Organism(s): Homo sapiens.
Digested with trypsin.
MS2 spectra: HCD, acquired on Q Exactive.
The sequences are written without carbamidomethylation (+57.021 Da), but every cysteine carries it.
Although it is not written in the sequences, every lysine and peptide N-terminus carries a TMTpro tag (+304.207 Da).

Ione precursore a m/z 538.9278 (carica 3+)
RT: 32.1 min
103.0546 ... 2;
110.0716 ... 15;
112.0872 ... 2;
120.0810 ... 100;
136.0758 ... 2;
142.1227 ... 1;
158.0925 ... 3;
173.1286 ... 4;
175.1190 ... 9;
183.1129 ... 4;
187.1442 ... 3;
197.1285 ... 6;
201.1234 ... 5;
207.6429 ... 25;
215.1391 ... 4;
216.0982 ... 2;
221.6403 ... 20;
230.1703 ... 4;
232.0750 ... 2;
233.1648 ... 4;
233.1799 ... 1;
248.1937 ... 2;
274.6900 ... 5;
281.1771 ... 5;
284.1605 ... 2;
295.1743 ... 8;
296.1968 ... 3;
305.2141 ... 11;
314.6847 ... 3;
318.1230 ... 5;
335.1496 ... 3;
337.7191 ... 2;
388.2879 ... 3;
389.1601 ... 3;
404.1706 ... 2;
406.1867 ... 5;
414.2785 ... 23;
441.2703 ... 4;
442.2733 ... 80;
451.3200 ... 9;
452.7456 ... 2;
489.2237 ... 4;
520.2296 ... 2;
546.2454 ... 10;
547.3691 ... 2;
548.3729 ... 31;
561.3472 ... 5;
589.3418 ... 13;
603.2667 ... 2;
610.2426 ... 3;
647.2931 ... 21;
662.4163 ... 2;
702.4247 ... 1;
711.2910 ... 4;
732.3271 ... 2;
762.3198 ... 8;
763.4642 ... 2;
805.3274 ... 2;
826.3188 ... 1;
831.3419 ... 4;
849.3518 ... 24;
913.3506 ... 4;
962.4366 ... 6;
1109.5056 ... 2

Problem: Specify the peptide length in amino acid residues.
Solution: 11 amino acid residues.

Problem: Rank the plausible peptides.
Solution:
1. HFLSDTGM[Oxidation]ACR	99%

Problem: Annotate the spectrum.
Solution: H immonium 110.0716, R-NH3 immonium 112.0872, F immonium 120.0810, y1-NH3 158.0925, internal LS-CO 173.1286, y1 175.1190, internal LS-H2O 183.1129, internal LS 201.1234, b1++ 221.6403, internal AC 232.0750, b2++ 295.1743, intact tag 305.2141, y2-NH3 318.1230, y2 335.1496, y3-NH3 389.1601, y3 406.1867, a1 414.2785, b1 442.2733, b5++ 452.7456, y4-CH4SO 489.2237, y5-CH4SO 546.2454, a2 561.3472, b2 589.3418, y5 610.2426, y6-CH4SO 647.2931, b3 702.4247, y6 711.2910, y7-CH4SO 762.3198, y7 826.3188, y8-CH4SO 849.3518, y8 913.3506, y9-CH4SO 962.4366, y10-CH4SO 1109.5056

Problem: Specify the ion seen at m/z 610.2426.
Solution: The ion y5 accounts for m/z 610.2426: the last 5 residues (GMACR), charge 1+.